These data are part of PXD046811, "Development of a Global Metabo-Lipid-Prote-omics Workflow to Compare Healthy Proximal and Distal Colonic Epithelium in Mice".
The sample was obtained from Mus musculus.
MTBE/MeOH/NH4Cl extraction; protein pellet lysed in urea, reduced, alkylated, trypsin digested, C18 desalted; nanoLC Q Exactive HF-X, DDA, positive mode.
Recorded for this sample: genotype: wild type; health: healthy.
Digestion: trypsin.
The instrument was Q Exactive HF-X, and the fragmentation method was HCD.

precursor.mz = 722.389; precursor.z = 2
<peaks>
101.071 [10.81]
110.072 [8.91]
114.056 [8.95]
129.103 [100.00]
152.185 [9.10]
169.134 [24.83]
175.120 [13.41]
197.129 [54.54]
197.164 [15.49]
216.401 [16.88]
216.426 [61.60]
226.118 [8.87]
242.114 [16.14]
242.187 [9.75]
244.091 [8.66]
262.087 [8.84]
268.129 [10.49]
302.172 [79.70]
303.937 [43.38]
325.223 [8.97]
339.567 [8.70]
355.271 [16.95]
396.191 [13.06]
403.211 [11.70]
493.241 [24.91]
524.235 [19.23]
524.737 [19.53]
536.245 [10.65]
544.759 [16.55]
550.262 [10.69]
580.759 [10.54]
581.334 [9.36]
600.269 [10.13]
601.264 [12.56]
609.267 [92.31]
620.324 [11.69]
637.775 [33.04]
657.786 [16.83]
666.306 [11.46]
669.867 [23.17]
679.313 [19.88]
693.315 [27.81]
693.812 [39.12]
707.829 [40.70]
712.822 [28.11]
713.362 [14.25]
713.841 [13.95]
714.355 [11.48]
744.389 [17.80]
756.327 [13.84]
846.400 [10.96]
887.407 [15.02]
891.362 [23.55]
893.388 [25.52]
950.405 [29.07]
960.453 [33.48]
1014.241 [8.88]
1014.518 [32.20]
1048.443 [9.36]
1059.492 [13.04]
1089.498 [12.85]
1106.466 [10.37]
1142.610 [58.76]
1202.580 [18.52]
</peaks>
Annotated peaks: y3 (302.172); y9 (960.453); y10 (1089.498); y11 (1202.580); b2 (242.187); b3 (355.271); b9 (1014.518); b10 (1142.610); b11²⁺ (620.324); b12²⁺ (669.867); y10-H2O²⁺ (536.245); b5-NH3 (581.334); internal KPV (325.223)
First choice: KIIENGETEKPVS
Chance of being right: 99%
Could also be: nothing close
Chemical formula: C62H106N16O23
Theoretical neutral mass: 1442.7617 Da
Bonds covered: 7 of 12
Neutral mass: 1442.763 Da
Order not fixed by the main ion series: K1-I2, N5-E9